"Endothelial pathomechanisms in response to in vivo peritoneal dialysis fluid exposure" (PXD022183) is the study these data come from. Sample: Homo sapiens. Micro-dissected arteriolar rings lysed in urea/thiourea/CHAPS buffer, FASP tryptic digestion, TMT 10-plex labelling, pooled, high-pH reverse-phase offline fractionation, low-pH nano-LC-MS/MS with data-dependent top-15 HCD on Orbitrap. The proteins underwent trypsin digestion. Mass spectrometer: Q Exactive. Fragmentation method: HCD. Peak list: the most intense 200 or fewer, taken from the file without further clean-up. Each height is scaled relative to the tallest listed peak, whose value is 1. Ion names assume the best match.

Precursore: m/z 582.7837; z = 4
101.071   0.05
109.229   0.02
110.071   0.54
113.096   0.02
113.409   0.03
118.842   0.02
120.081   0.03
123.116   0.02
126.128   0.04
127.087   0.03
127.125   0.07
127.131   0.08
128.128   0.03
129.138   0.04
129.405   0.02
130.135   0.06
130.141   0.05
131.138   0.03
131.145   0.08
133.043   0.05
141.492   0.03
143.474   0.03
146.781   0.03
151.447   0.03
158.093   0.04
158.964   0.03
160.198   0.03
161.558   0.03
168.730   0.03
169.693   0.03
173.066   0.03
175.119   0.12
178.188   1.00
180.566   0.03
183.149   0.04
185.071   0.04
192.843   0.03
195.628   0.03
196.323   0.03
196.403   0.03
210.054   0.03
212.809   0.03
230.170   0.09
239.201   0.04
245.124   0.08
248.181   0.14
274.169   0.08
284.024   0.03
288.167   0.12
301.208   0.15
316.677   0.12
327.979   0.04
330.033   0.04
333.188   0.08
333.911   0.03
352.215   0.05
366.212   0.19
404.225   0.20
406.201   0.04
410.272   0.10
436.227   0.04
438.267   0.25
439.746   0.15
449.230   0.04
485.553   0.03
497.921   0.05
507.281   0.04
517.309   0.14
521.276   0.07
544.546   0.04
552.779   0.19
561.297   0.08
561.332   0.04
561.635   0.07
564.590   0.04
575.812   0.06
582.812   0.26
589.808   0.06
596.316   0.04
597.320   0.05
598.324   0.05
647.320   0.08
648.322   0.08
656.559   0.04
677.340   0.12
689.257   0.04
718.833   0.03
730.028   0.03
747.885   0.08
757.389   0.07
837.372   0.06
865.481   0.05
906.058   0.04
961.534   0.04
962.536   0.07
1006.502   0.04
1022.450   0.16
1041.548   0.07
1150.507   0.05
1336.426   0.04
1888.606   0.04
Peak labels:
101.07: imm. Q
110.07: imm. H
120.08: imm. F
126.13: reporter ion
127.13: reporter ion
127.13: reporter ion
128.13: reporter ion
129.14: reporter ion
130.14: reporter ion
130.14: reporter ion
131.14: reporter ion
131.15: reporter ion
133.04: imm. C(cam)
158.09: y1-NH3
175.12: y1
230.17: intact tag
245.12: y2-NH3
288.17: b3^2+
301.21: b1
316.68: b4^2+
333.19: y3
366.21: b5^2+
404.23: y4
410.27: a2
436.23: b9^3+
438.27: b2
439.75: b6^2+
497.92: b11^3+
517.31: y5
521.28: b7^2+
589.81: b8^2+
677.34: y6
837.37: y7
1022.45: y9
1041.55: b7
1150.51: y10
Putative peptide: (tmt)-AHHGVFYHQGQC(cam)C(cam)IAASR 0.99
Modifications: a TMT 6/10/11-plex tag on the N-terminus, carbamidomethylation on C12 and carbamidomethylation on C13
Chemical formula: C97[13C]4H151N32[15N]O27S2
Backbone bonds with an ion: 15 of 17
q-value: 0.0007
Organism: Homo sapiens
Measured neutral mass: 2327.106 Da
Peptide ends: one end was not made by the enzyme
Order not fixed by the main ion series: G10-Q11, A16-S17